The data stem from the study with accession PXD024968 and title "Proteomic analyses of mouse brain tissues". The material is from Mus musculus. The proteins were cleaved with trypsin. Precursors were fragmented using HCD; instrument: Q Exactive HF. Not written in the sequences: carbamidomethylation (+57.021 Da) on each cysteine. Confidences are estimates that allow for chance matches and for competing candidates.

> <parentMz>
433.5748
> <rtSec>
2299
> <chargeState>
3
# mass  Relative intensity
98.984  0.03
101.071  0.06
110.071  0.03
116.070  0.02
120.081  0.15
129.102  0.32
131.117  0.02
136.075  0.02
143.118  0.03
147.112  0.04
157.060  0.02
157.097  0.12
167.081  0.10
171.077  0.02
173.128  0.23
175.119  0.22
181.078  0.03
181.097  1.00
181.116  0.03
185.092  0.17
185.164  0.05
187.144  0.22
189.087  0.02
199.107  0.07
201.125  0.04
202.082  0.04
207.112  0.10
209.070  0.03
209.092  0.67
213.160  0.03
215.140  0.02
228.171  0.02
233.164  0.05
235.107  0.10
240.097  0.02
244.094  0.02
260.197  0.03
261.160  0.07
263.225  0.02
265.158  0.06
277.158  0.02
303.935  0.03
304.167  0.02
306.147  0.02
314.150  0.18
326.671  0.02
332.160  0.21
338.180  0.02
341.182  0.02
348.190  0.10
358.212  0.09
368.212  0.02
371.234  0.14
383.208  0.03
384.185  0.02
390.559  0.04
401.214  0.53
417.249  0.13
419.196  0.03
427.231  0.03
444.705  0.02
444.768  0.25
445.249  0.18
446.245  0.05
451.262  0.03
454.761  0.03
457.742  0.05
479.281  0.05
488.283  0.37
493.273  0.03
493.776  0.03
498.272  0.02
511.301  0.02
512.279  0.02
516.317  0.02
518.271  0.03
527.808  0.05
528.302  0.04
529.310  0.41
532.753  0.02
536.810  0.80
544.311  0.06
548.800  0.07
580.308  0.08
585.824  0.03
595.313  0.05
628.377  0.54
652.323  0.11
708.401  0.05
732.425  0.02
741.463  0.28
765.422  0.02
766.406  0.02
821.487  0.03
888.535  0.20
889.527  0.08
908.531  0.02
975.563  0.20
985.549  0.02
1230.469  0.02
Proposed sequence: EPPSFLVKPER
Probability: 99%
Modified residues: none
Theoretical neutral mass: 1297.7030 Da
Bonds covered: 9 of 10
Protein match: Titin (Ttn, A2ASS6)
Protein positions: 6216-6226
Protein's organism: Mus musculus
Observed mass: 1297.703 Da
Stretches of unproven order: P9-E10
Interpreted peaks:
  536.810 y9(2+)
  209.092 b2-H2O
  628.377 y5
  401.214 y3
  529.310 y4
  488.283 y8(2+)
  741.463 y6
  444.768 y7(2+)
  175.119 y1
  332.160 internal-PSF
  888.535 y7
  975.563 y8
  314.150 internal-PSF-H2O
  185.092 internal-PS
  120.081 Imm-F
  371.234 y6(2+)
  157.097 internal-PS-CO
  235.107 internal-SF
  167.081 internal-PS-H2O
  348.190 internal-SFL
  207.112 internal-SF-CO
  358.212 y9(3+)
  261.160 internal-FL
  199.107 a2
  265.158 y4(2+)
  544.311 internal-PSFLV
  233.164 internal-FL-CO
  527.808 y9-H2O(2+)
  479.281 y8-H2O(2+)
  185.164 internal-LV-CO
  528.302 y9-NH3(2+)
  390.559 y10(3+)
  213.160 internal-LV
  383.208 y3-H2O
  306.147 b3-H2O
  511.301 y4-H2O
  228.171 internal-VK
  384.185 y3-NH3
  512.279 y4-NH3